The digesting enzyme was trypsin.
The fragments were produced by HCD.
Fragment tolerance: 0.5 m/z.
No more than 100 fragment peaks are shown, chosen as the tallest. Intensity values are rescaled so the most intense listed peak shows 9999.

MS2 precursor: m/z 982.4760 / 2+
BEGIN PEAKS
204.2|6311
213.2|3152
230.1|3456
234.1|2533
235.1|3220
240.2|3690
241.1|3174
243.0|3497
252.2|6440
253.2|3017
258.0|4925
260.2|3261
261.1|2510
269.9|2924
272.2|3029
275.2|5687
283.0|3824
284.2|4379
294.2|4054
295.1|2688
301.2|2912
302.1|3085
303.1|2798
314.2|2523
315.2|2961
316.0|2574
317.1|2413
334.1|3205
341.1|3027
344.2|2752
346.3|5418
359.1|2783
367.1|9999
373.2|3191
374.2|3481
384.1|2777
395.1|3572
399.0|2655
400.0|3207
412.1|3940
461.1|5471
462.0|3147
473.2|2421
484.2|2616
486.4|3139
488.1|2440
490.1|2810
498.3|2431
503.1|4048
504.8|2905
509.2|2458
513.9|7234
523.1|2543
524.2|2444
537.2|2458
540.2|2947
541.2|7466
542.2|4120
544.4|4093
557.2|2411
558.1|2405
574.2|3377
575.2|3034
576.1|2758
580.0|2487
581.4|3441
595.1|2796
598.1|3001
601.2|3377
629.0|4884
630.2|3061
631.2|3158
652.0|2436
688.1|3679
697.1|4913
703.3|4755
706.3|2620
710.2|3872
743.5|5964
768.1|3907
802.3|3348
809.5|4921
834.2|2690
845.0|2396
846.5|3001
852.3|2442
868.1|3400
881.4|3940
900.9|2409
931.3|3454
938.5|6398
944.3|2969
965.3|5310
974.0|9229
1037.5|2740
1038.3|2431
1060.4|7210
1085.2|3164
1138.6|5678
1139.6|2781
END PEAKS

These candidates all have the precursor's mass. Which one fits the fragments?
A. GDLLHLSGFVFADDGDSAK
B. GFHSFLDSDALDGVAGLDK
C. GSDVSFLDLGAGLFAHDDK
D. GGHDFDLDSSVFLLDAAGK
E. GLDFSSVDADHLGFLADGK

D
How many b and y ions match? 2 for A, 5 for B, 7 for C, 15 for D and 7 for E.

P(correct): 0.99
Peak annotations: 204.2 [y2] | 234.1 [b3-H2O] | 252.2 [b3] | 275.2 [y3] | 346.3 [y4] | 367.1 [b4] | 461.1 [y5] | 574.2 [y6] | 629.0 [b6] | 944.3 [b9]